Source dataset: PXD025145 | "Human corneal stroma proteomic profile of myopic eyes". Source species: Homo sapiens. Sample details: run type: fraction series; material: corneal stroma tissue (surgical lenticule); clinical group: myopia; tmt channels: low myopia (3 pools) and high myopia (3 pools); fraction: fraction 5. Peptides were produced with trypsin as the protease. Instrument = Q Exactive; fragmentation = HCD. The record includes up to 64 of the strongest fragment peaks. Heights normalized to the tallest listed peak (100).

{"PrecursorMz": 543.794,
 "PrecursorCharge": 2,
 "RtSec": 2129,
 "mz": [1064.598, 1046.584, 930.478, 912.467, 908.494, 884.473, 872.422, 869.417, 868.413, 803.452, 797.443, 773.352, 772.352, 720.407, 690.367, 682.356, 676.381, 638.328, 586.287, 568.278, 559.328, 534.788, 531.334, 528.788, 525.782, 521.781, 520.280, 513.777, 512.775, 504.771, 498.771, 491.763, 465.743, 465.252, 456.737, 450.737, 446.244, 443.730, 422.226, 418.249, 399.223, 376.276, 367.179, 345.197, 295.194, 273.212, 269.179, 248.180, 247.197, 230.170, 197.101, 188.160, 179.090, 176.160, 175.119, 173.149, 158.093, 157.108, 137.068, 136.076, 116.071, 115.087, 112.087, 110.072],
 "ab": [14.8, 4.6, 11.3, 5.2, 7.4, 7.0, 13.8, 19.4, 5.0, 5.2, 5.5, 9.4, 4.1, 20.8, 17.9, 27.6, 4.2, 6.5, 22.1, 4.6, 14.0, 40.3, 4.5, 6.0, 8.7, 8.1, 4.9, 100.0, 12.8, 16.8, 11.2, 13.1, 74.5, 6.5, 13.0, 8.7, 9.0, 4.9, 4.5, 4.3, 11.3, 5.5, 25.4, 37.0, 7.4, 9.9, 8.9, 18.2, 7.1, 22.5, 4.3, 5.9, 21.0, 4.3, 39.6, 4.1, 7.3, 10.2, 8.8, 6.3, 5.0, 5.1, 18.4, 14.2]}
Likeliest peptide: no peptide assigned
Neutral mass: 1085.573 Da